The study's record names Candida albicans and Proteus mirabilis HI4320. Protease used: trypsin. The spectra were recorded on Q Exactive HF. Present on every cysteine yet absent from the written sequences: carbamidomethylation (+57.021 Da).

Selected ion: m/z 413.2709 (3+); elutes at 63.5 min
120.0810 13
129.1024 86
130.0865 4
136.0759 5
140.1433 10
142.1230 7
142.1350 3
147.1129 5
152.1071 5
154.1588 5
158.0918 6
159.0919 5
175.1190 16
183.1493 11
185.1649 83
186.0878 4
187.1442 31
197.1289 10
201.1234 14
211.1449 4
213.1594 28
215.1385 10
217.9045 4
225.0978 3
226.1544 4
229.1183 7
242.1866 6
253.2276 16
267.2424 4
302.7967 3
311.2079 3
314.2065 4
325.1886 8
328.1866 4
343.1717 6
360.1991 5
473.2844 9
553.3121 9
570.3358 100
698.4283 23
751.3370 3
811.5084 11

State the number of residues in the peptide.
A total of 11 residues.

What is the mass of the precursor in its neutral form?
First m/z − 1.00728, then × 3: 1236.791 Da.

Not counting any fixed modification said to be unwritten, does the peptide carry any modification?
No modifications to list.

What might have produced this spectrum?
LVLTIKPINAR
Match confidence: 0.99

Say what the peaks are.
y1	175.1190
y3	360.1991
y4	473.2844
y5	570.3358
y6	698.4283
y7	811.5084
b2	213.1594
y1-NH3	158.0918
y3-NH3	343.1717
y5-NH3	553.3121
a2	185.1649
internal PI-CO	183.1493
internal NA	186.0878
internal LT-CO	187.1442
internal LT-H2O	197.1289
internal PI	211.1449
internal LT	215.1385
internal KP	226.1544
internal IK	242.1866
internal VLT	314.2065
internal PIN	325.1886

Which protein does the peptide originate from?
N-acetylmuramoyl-L-alanine amidase (amiB, B4F202, Proteus mirabilis), residues 107 to 117.

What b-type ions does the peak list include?
b2.

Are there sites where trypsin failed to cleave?
No, none.

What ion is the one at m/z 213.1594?
The ion b2 gives the peak at m/z 213.1594; it corresponds to the first 2 residues (LV), charge 1+.